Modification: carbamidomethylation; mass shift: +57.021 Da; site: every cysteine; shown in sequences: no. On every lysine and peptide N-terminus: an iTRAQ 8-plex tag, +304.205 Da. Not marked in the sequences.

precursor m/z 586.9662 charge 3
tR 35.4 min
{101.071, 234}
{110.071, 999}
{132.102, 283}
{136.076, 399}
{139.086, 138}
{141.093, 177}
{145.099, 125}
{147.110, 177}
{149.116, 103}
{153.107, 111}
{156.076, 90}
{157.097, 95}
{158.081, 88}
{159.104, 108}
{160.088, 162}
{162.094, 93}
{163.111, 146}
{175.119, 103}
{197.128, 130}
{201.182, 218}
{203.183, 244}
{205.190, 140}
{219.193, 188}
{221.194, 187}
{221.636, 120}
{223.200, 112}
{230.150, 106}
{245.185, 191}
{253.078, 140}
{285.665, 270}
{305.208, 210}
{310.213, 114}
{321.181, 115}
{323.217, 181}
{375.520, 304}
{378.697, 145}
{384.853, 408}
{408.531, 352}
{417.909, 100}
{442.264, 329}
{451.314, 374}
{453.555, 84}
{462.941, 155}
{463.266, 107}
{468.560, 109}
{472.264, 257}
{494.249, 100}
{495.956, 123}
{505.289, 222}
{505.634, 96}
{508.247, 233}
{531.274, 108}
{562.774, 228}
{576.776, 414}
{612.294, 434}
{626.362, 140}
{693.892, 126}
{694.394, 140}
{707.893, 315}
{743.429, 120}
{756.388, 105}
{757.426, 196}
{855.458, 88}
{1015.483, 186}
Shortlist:
1. HQADVCHAYQIL: confident
Formula: C70[13C]7H119N22[15N]O22S; Calculated mass: 1757.8826 Da; Explained intensity: 38%; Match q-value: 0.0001; Measured neutral mass: 1757.877 Da; Cleavage: one end was not made by the enzyme
Fragment assignments:
m/z 101.071: immonium Q
m/z 110.071: immonium H
m/z 132.102: y1
m/z 136.076: immonium Y
m/z 221.636: b1^2
m/z 245.185: y2
m/z 285.665: b2^2
m/z 305.208: tag ion
m/z 321.181: b3^2
m/z 378.697: b4^2
m/z 442.264: b1
m/z 508.247: b6^2
m/z 576.776: b7^2
m/z 612.294: b8^2
m/z 756.388: b4
m/z 855.458: b5
m/z 1015.483: b6

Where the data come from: The sample was sourced from Penaeus vannamei. Recorded for this sample: material: hepatopancreas; treatment: white spot syndrome virus infection; time: 12 h post infection. The protein sample was treated with trypsin for digestion. Which instrument? Q Exactive HF.